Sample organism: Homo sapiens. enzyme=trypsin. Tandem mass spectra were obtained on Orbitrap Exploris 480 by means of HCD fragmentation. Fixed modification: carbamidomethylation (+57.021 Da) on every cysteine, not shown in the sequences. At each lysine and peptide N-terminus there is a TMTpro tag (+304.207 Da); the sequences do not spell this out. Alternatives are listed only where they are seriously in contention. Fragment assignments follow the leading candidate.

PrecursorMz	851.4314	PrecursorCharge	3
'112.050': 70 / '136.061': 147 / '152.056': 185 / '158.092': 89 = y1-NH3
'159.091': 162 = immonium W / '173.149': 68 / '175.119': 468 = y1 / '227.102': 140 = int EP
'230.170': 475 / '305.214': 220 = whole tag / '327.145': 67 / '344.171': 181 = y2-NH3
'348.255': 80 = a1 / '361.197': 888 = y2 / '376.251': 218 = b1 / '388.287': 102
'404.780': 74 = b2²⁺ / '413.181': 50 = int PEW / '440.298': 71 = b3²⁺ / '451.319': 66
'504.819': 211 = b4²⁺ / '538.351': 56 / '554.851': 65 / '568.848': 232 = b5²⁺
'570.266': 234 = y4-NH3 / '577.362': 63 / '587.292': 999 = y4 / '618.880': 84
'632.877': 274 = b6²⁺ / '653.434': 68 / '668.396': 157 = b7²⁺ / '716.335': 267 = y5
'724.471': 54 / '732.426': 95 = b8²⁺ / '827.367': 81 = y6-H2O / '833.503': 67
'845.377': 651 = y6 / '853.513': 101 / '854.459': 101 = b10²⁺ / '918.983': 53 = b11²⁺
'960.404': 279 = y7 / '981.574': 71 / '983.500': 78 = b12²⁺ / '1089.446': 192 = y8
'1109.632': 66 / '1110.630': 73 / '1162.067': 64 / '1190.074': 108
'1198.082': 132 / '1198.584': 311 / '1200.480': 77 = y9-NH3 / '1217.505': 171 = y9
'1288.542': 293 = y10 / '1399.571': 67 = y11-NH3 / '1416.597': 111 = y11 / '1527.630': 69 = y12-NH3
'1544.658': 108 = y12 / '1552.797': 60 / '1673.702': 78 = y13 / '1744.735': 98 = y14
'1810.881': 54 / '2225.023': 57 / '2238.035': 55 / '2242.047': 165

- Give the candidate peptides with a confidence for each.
  AKAEQQAQEDEEPEWR (very high, 99%)

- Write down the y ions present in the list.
  y1, y2, y4, y5, y6, y7, y8, y9, y10, y11, y12, y13 and y14.

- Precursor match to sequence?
  Error in ppm: -3.0 (calculated m/z 851.4339).